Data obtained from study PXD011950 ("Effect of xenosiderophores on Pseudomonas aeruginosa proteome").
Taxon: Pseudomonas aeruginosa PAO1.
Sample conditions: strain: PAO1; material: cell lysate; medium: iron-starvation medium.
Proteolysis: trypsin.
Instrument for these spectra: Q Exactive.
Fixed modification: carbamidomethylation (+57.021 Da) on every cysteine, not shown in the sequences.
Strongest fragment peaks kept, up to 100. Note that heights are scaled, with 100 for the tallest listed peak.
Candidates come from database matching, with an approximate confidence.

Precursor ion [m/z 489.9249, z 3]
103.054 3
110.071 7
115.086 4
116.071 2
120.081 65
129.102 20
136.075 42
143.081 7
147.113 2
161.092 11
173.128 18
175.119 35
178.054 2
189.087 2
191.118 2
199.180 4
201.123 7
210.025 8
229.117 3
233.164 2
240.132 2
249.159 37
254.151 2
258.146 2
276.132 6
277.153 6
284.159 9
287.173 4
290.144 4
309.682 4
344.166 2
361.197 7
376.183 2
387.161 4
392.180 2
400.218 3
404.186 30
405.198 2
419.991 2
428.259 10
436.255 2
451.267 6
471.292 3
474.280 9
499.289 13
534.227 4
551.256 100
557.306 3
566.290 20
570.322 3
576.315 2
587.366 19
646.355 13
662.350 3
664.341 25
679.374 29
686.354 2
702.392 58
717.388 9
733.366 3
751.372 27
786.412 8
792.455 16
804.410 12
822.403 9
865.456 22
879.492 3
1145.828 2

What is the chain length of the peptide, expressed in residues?
13 residues.

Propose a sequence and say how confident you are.
AAKEVFASLFNDR
Match confidence: very high, 99%

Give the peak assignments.
175.119 [y1] | 290.144 [y2] | 404.186 [y3] | 551.256 [y4] | 276.132 [y4^2+] | 664.341 [y5] | 751.372 [y6] | 376.183 [y6^2+] | 822.403 [y7] | 143.081 [b2] | 400.218 [b4] | 499.289 [b5] | 646.355 [b6] | 717.388 [b7] | 387.161 [y3-17] | 534.227 [y4-17] | 733.366 [y6-18] | 254.151 [b3-17] | 786.412 [b8-18] | 115.086 [a2] | 471.292 [a5] | 173.128 [int SL-28] | 201.123 [int SL] | 229.117 [int EV] | 240.132 [int KE-18] | 258.146 [int KE] | 120.081 [imm F]

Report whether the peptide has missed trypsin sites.
1 missed, following K3.

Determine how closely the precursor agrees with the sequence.
m/z calculated: 489.9245. Resulting error: +0.7 ppm.